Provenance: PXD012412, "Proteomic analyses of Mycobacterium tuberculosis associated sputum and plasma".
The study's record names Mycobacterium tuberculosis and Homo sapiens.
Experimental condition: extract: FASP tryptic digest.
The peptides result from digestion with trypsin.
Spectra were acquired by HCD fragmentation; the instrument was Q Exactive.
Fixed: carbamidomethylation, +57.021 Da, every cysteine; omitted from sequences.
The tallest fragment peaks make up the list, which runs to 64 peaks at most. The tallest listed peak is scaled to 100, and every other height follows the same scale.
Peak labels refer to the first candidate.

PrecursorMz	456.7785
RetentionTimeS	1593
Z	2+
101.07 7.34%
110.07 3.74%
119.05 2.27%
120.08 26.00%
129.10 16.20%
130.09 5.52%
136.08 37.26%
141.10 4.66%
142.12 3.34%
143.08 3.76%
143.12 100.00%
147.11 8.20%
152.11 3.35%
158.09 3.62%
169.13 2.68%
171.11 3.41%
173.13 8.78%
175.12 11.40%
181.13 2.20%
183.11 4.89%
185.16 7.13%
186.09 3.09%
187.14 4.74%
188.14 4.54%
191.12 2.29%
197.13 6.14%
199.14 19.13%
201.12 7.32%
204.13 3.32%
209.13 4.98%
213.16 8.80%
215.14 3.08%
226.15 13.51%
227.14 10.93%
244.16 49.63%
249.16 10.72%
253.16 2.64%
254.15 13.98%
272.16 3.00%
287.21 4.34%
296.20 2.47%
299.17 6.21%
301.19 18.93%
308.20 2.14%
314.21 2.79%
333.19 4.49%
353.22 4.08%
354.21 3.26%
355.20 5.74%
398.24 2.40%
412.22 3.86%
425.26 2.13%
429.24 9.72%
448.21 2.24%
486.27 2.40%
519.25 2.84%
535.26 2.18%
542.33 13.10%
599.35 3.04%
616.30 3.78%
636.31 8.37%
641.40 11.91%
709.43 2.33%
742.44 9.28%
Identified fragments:
158.09 → y1-NH3
175.12 → y1
187.14 → a2
197.13 → b2-H2O
215.14 → b2
296.20 → b3-H2O
314.21 → b3
599.35 → y5
Plausible peptides:
1. TLVVLDPR	25%